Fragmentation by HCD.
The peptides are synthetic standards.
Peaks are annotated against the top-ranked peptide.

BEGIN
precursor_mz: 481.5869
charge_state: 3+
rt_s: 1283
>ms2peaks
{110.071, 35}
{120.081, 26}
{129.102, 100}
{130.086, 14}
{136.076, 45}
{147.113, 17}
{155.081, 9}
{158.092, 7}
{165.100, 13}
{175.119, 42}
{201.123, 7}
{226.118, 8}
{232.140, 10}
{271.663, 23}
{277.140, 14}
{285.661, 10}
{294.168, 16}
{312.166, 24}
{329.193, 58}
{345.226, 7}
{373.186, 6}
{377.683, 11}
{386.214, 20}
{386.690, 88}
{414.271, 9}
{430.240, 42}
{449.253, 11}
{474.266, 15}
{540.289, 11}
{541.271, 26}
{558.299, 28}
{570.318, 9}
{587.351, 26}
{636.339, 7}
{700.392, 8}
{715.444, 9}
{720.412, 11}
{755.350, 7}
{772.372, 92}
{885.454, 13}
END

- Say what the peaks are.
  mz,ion
175.119,y1
232.140,y2
329.193,y3
165.100,y3^2+
430.240,y4
558.299,y5
294.168,b2
570.318,b4
285.661,b4^2+
772.372,b6
386.690,b6^2+
885.454,b7
158.092,y1-NH3
312.166,y3-NH3
540.289,y5-H2O
541.271,y5-NH3
277.140,b2-NH3
755.350,b6-NH3
377.683,b6-H2O^2+
155.081,int. PG
110.071,immonium H
136.076,immonium Y

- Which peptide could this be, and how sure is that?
  1. HRLYSDLQTPGR (prob. 99%)

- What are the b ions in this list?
  b2, b4, b6 and b7.

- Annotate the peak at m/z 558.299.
  The ion y5 accounts for m/z 558.299: the last 5 residues (QTPGR), charge 1+.

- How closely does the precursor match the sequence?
  The theoretical m/z is 481.5881, which gives an error of -2.6 ppm.